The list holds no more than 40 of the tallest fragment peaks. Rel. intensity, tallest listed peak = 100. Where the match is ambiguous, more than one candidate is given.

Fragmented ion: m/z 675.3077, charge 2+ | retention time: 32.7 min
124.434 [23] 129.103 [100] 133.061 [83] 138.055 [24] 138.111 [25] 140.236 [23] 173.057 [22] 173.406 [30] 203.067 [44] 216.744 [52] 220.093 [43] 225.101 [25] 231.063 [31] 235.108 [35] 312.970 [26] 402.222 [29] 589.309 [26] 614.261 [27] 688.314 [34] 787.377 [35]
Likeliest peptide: KLEDSDVIDDSN (90%)
Modified residues: none
Chemical formula: C54H88N14O26
Monoisotopic mass: 1348.5994 Da
Precursor mass error: +1.1 ppm
Backbone bonds with an ion: 4 of 11
Peptide ends: one end was not made by the enzyme
Stretches of unproven order: K1-D6, I8-D10
Peaks accounted for: 133.06 = y1; 203.07 = y2-17; 220.09 = y2; 787.38 = b7; 688.31 = b6

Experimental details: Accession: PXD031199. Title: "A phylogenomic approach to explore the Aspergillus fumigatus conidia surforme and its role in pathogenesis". Recorded for this sample: material: conidial surface peptides (trypsin shaving); medium: potato dextrose agar. Proteolysis: trypsin. The instrument used was Q Exactive HF.